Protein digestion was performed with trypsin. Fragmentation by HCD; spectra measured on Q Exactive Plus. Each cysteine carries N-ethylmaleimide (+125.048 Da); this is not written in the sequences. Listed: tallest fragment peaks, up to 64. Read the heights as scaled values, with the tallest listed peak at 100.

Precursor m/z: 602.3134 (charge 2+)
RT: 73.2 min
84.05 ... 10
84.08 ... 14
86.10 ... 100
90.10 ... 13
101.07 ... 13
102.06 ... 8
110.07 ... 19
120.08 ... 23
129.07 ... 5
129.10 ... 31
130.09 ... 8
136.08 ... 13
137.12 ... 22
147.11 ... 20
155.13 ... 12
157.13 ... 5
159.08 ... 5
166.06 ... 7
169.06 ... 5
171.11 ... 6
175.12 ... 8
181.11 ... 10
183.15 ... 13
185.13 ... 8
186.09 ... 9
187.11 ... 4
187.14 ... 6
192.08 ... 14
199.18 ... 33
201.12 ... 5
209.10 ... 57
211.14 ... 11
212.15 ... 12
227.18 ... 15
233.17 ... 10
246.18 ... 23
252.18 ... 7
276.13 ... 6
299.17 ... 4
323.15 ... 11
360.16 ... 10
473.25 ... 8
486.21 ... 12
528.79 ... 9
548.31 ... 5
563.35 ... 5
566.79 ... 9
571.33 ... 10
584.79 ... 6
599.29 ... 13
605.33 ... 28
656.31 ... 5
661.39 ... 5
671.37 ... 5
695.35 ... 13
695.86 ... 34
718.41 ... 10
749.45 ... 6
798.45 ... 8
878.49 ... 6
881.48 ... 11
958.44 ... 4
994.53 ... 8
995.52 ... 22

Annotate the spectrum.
{"84.08": "immonium K-NH3", "86.10": "immonium L/I", "110.07": "immonium H", "120.08": "immonium F", "129.10": "y1-H2O", "130.09": "y1-NH3", "136.08": "immonium Y", "147.11": "y1", "181.11": "a2", "183.15": "int IP-CO", "209.10": "b2", "211.14": "int IP", "246.18": "y2", "323.15": "b3", "360.16": "int PFD", "486.21": "b4", "566.79": "y9²⁺", "599.29": "b5", "605.33": "y5", "718.41": "y6", "881.48": "y7", "958.44": "b8", "995.52": "y8"}

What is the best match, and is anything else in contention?
1. AHNYIPFDVK 99%

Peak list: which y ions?
y1, y2, y5, y6, y7, y8 and y9.

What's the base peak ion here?
That's immonium L/I at m/z 86.10, in other words the immonium ion of leucine or isoleucine.

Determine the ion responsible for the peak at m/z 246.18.
m/z 246.18, ion y2, the last 2 residues (VK), charge 1+.